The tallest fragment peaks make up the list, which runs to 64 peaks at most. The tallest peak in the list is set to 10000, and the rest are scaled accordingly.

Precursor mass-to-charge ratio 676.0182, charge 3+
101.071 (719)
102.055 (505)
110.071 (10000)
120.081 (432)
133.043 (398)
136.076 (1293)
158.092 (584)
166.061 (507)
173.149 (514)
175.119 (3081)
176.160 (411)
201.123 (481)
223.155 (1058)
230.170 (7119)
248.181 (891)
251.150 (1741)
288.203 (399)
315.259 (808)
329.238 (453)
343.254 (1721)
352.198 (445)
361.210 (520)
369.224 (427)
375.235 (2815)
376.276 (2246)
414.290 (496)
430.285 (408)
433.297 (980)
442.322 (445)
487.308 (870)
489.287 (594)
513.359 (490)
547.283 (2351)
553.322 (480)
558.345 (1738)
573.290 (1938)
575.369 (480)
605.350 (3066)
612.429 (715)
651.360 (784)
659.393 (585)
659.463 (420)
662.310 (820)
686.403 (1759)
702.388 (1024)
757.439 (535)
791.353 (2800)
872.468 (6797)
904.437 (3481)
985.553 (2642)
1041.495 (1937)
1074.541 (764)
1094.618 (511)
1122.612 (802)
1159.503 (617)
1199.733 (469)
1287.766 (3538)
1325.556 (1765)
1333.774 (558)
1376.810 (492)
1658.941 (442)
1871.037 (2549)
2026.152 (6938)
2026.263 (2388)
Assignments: 175.119 is y1; 288.203 is y2; 375.235 is y3; 547.283 is y5; 662.310 is y6; 791.353 is y7; 904.437 is y8; 1041.495 is y9; 343.254 is b1; 430.285 is b2; 487.308 is b3; 558.345 is b4; 686.403 is b5; 757.439 is b6; 872.468 is b7; 985.553 is b8; 1122.612 is b9; 158.092 is y1-NH3; 315.259 is a1; 1094.618 is a9; 201.123 is internal SI; 223.155 is internal LH-CO; 251.150 is internal LH; 101.071 is imm. Q; 102.055 is imm. E; 110.071 is imm. H; 230.170 is tag ion
Putative IDs:
1. [TMT6plex]-LSGAQADLHIEDGDSIR, 99%
PTMs: a TMT 6/10/11-plex tag on the N-terminus | Chemical formula: C82[13C]4H141N24[15N]O31 | Share of listed intensity explained: 58% | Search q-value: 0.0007 | Neutral mass: 2025.033 Da | Order not shown by the fragments: G13-D14

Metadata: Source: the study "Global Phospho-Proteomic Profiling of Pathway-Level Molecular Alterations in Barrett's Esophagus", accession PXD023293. The sample derives from Homo sapiens. Sample conditions: material: esophageal biopsy; multiplexed: Barrett's esophagus, paired adjacent normal and non-Barrett's control biopsies. enzyme=trypsin. These spectra were measured on Q Exactive HF-X. Fragment peaks have been charge-reduced to 1+ wherever their charge could be determined.